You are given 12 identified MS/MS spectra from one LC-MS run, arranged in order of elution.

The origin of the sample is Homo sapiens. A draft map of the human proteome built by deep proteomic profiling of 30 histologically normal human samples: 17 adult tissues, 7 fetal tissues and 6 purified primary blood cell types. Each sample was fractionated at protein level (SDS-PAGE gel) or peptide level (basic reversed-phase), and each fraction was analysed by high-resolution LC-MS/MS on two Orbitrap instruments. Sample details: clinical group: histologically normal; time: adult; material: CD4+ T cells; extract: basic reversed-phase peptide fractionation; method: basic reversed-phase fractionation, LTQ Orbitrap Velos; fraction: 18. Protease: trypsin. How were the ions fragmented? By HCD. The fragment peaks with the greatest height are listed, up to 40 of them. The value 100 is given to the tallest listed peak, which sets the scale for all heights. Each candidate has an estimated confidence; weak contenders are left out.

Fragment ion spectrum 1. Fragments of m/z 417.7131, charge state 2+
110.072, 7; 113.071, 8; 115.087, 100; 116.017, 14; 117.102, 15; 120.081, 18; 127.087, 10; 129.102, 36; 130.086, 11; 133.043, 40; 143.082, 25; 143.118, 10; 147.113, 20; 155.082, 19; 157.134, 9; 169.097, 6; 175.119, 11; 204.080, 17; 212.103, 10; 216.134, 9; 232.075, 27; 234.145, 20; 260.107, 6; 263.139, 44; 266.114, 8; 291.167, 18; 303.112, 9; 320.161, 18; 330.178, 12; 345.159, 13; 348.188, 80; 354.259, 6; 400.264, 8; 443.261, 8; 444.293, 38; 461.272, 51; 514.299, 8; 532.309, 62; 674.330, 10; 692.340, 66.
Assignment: (carb)-VC(cam)ALGGSK (almost certain)
Marked peaks: 147.113 y1, 234.145 y2, 291.167 y3, 348.188 y4, 461.272 y5, 532.309 y6, 692.340 y7, 143.082 b1, 303.112 b2, 129.102 y1-18, 130.086 y1-17, 216.134 y2-18, 330.178 y4-18, 443.261 y5-18, 514.299 y6-18, 674.330 y7-18, 115.087 a1, 204.080 internal-C(cam)A-28, 232.075 internal-C(cam)A, 345.159 internal-C(cam)AL, 133.043 immonium C(cam)

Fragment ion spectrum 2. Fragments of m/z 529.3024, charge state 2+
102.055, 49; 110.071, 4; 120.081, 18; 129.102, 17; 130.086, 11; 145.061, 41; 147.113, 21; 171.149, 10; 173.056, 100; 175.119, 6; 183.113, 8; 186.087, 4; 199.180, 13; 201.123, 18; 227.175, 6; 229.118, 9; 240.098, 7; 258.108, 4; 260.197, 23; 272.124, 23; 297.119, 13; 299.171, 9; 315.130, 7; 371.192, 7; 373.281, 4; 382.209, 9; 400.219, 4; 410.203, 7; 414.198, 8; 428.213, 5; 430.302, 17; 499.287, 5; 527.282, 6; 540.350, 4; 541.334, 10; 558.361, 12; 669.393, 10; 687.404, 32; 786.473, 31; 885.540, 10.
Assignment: (carb)-EVVEQGLLK (almost certain)
Marked peaks: 147.113 y1, 260.197 y2, 373.281 y3, 430.302 y4, 558.361 y5, 687.404 y6, 786.473 y7, 885.540 y8, 173.056 b1, 272.124 b2, 371.192 b3, 129.102 y1-18, 130.086 y1-17, 541.334 y5-17, 669.393 y6-18, 145.061 a1, 186.087 internal-QG, 199.180 internal-LL-28, 201.123 internal-VE-28, 227.175 internal-LL, 229.118 internal-VE, 240.098 internal-EQ-18, 258.108 internal-EQ, 297.119 internal-EQG-18, 299.171 internal-QGL, 315.130 internal-EQG, 414.198 internal-VEQG, 428.213 internal-EQGL, 102.055 immonium E

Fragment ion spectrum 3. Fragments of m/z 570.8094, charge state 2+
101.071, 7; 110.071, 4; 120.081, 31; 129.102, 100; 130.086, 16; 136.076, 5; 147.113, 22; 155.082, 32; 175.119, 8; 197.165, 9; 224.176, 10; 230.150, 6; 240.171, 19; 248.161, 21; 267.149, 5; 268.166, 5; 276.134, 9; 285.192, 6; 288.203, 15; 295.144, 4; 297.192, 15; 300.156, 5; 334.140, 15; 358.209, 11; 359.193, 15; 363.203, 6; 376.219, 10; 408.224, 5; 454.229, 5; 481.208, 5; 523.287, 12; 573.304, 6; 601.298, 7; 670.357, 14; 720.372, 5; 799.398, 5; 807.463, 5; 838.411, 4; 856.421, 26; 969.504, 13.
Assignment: (carb)-KLGEFFQTK (almost certain)
Marked peaks: 147.113 y1, 248.161 y2, 376.219 y3, 523.287 y4, 670.357 y5, 799.398 y6, 856.421 y7, 969.504 y8, 285.192 b2, 129.102 y1-18, 130.086 y1-17, 230.150 y2-18, 358.209 y3-18, 359.193 y3-17, 838.411 y7-18, 268.166 b2-17, 454.229 b4-17, 601.298 b5-17, 267.149 internal-FF-28, 276.134 internal-FQ, 295.144 internal-FF, 300.156 internal-LGE, 334.140 internal-GEF, 481.208 internal-GEFF, 101.071 immonium Q, 120.081 immonium F

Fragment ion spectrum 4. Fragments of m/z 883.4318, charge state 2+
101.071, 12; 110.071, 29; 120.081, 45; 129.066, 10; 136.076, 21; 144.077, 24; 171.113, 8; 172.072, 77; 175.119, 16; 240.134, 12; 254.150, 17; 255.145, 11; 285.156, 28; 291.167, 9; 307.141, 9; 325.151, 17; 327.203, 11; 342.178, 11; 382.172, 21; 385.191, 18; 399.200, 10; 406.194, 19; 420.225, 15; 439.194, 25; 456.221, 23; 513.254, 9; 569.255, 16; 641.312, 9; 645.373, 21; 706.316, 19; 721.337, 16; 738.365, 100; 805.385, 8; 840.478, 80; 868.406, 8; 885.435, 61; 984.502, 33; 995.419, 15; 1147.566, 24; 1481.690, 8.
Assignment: (carb)-QLGGGYYVFPGASHNR (almost certain)
Marked peaks: 175.119 y1, 513.254 y4, 641.312 y6, 738.365 y7, 885.435 y8, 984.502 y9, 1147.566 y10, 1481.690 y14, 172.072 b1, 285.156 b2, 342.178 b3, 399.200 b4, 456.221 b5, 721.337 y7-17, 868.406 y8-17, 325.151 b3-17, 382.172 b4-17, 439.194 b5-17, 144.077 a1, 129.066 internal-GA, 171.113 internal-LG, 101.071 immonium Q, 110.071 immonium H, 120.081 immonium F, 136.076 immonium Y

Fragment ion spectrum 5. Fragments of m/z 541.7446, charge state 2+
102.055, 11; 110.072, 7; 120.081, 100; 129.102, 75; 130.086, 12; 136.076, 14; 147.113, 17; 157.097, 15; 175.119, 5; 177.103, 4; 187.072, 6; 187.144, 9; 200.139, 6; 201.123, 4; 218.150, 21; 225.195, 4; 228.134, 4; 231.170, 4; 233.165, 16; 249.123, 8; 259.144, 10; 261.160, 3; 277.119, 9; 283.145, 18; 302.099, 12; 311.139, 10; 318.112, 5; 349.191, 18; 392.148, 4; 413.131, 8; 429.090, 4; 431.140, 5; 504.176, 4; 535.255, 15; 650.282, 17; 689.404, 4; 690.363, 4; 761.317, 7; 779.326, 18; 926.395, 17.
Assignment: (carb)-LFEDGEMAK (almost certain)
Marked peaks: 147.113 y1, 218.150 y2, 349.191 y3, 535.255 y5, 650.282 y6, 779.326 y7, 926.395 y8, 157.097 b1, 130.086 y1-17, 200.139 y2-18, 201.123 y2-17, 761.317 y7-18, 129.102 a1, 187.072 internal-GE, 249.123 internal-FE-28, 277.119 internal-FE, 302.099 internal-EDG, 318.112 internal-GEM, 392.148 internal-FED, 431.140 internal-EDGE, 102.055 immonium E, 120.081 immonium F

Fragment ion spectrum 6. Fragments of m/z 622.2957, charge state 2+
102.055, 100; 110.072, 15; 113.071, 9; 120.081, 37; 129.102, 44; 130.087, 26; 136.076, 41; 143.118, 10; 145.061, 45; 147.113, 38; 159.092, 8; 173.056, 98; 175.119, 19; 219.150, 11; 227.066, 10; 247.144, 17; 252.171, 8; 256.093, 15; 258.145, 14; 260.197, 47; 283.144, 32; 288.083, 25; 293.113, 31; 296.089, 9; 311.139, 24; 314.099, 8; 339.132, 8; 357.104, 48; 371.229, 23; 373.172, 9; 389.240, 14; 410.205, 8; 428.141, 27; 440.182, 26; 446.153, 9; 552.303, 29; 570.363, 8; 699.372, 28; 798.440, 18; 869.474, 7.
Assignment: (carb)-EDSAVFYELK (almost certain)
Marked peaks: 147.113 y1, 260.197 y2, 389.240 y3, 552.303 y4, 699.372 y5, 798.440 y6, 869.474 y7, 173.056 b1, 288.083 b2, 446.153 b4, 129.102 y1-18, 130.087 y1-17, 371.229 y3-18, 357.104 b3-18, 428.141 b4-18, 145.061 a1, 219.150 internal-VF-28, 247.144 internal-VF, 258.145 internal-SAV, 283.144 internal-FY-28, 293.113 internal-YE, 311.139 internal-FY, 373.172 internal-DSAV, 410.205 internal-VFY, 440.182 internal-FYE, 102.055 immonium E, 120.081 immonium F, 136.076 immonium Y

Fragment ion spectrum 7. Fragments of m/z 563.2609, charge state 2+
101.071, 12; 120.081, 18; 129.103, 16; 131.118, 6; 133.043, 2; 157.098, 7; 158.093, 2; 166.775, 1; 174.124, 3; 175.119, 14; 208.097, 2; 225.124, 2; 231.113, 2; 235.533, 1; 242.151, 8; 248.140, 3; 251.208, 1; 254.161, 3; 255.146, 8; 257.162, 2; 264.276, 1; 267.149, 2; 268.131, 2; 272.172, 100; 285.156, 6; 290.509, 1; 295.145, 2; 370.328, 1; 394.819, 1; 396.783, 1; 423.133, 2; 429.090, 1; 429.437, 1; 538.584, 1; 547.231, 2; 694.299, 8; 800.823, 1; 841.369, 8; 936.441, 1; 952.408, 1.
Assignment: (carb)-LQFFC(cam)DPR (almost certain)
Marked peaks: 175.119 y1, 272.172 y2, 547.231 y4, 694.299 y5, 841.369 y6, 157.098 b1, 285.156 b2, 158.093 y1-17, 254.161 y2-18, 255.146 y2-17, 952.408 y7-17, 267.149 b2-18, 268.131 b2-17, 129.103 a1, 257.162 a2, 295.145 internal-FF, 423.133 internal-FC(cam)D, 101.071 immonium Q, 120.081 immonium F, 133.043 immonium C(cam)

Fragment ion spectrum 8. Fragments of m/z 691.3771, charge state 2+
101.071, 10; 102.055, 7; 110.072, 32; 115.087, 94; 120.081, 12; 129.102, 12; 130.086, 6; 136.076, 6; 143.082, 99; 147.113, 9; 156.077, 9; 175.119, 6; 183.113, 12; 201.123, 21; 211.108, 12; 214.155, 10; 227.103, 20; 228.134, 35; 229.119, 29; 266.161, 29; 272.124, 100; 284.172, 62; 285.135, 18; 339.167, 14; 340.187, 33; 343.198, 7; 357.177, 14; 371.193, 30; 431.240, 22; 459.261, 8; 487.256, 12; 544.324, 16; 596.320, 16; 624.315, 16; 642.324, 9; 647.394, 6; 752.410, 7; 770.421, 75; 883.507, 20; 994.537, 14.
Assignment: (carb)-VEVQLPELFHK (almost certain)
Marked peaks: 147.113 y1, 284.172 y2, 431.240 y3, 544.324 y4, 770.421 y6, 883.507 y7, 143.082 b1, 272.124 b2, 371.193 b3, 129.102 y1-18, 130.086 y1-17, 266.161 y2-18, 752.410 y6-18, 994.537 y8-17, 115.087 a1, 343.198 a3, 201.123 internal-EV-28, 211.108 internal-EV-18, 227.103 internal-PE, 228.134 internal-VQ, 229.119 internal-EV, 285.135 internal-FH, 339.167 internal-EVQ-18, 340.187 internal-LPE, 357.177 internal-EVQ, 487.256 internal-PELF, 624.315 internal-PELFH, 101.071 immonium Q, 102.055 immonium E, 110.072 immonium H, 120.081 immonium F

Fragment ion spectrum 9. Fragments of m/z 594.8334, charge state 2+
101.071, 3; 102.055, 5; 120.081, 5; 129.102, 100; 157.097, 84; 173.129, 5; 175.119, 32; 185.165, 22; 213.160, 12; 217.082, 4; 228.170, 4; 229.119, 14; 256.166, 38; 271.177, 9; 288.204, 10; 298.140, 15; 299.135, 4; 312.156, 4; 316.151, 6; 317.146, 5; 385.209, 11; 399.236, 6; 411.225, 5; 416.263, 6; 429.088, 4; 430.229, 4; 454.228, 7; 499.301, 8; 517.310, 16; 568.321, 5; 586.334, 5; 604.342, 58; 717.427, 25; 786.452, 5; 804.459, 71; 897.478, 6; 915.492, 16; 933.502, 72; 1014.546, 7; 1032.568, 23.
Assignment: (carb)-LVESLSTQIR (almost certain)
Marked peaks: 175.119 y1, 288.204 y2, 416.263 y3, 517.310 y4, 604.342 y5, 717.427 y6, 804.459 y7, 933.502 y8, 1032.568 y9, 157.097 b1, 256.166 b2, 385.209 b3, 1014.546 b9, 271.177 y2-17, 399.236 y3-17, 499.301 y4-18, 586.334 y5-18, 786.452 y7-18, 915.492 y8-18, 454.228 b4-18, 129.102 a1, 228.170 a2, 217.082 internal-ES, 229.119 internal-VE, 298.140 internal-VES-18, 299.135 internal-STQ-18, 316.151 internal-VES, 317.146 internal-STQ, 430.229 internal-LSTQ, 101.071 immonium Q, 102.055 immonium E

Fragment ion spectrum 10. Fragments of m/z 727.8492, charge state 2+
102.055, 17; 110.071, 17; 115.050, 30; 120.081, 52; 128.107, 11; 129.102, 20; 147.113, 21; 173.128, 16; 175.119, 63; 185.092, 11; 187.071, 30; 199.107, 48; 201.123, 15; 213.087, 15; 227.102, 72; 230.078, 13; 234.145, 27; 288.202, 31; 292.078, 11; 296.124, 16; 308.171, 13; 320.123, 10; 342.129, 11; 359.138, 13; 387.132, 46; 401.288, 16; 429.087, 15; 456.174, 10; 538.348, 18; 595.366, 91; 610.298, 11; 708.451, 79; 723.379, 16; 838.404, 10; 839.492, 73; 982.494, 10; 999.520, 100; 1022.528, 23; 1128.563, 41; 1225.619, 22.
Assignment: (carb)-ADPEC(cam)MLGHLLR (almost certain)
Marked peaks: 175.119 y1, 288.202 y2, 401.288 y3, 538.348 y4, 595.366 y5, 708.451 y6, 839.492 y7, 999.520 y8, 1128.563 y9, 1225.619 y10, 115.050 b1, 230.078 b2, 456.174 b4, 982.494 y8-17, 185.092 internal-DP-28, 199.107 internal-PE-28, 213.087 internal-DP, 227.102 internal-PE, 292.078 internal-C(cam)M, 308.171 internal-LGH, 342.129 internal-DPE, 387.132 internal-PEC(cam), 102.055 immonium E, 110.071 immonium H

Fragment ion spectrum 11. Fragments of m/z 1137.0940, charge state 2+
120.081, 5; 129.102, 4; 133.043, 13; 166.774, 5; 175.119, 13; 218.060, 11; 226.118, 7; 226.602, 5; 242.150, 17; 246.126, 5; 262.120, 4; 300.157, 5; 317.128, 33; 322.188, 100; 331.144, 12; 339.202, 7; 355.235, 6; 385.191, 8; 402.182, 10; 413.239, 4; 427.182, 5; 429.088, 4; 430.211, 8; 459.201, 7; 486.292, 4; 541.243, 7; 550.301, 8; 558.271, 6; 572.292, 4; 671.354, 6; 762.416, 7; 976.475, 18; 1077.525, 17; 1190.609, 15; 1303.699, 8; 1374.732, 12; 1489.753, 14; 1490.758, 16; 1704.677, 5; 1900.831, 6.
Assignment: VGC(cam)LQLIN(deam)ALITPAEELDFR (almost certain)
Marked peaks: 175.119 y1, 322.188 y2, 550.301 y4, 976.475 y8, 1077.525 y9, 1190.609 y10, 1303.699 y11, 1374.732 y12, 1489.753 y13, 317.128 b3, 430.211 b4, 558.271 b5, 671.354 b6, 541.243 b5-17, 129.102 a2, 218.060 internal-GC(cam), 242.150 internal-LQ, 300.157 internal-IN(deam)A, 331.144 internal-GC(cam)L, 355.235 internal-LQL, 402.182 internal-C(cam)LQ, 413.239 internal-LIN(deam)A, 427.182 internal-PAEE, 459.201 internal-GC(cam)LQ, 120.081 immonium F, 133.043 immonium C(cam), 1490.758 y13 isotope

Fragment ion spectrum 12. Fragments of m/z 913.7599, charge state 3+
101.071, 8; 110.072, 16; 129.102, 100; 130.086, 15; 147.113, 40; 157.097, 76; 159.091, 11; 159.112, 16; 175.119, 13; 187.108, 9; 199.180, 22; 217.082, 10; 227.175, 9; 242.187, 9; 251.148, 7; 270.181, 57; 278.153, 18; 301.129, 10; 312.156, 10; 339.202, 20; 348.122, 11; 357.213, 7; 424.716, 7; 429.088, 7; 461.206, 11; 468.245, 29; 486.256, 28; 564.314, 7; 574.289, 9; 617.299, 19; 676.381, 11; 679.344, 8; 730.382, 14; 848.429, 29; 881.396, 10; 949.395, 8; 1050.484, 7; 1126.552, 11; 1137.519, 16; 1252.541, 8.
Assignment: (carb)-LLSEMLLHYSQEDSSDGDRELMK (almost certain)
Marked peaks: 147.113 y1, 278.153 y2, 676.381 y5, 848.429 y7, 424.716 y7^2+, 1050.484 y9, 1137.519 y10, 1252.541 y11, 157.097 b1, 270.181 b2, 357.213 b3, 486.256 b4, 617.299 b5, 730.382 b6, 130.086 y1-17, 339.202 b3-18, 468.245 b4-18, 129.102 a1, 242.187 a2, 199.180 internal-LL-28, 217.082 internal-SE, 227.175 internal-LL, 251.148 internal-LH, 301.129 internal-HY, 348.122 internal-SEM, 461.206 internal-LSEM, 101.071 immonium Q, 110.072 immonium H